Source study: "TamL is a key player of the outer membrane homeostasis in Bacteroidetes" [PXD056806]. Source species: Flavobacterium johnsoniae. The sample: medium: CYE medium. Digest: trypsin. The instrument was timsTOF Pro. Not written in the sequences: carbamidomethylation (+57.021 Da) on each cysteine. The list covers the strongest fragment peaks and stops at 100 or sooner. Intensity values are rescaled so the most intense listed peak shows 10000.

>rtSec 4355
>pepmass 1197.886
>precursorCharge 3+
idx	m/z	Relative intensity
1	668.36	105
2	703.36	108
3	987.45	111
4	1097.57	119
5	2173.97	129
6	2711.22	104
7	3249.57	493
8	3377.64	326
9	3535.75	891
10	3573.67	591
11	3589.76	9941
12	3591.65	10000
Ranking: {"ETGKSTVTDENGGYSFSNVEAGTYTIMATNVGYK": 0.60, "other": 0.40}
What each peak is:
- 1097.57: y10
- 703.36: b7
- 987.45: b19++
- 2173.97: b21 +EA
- 3591.65: precursor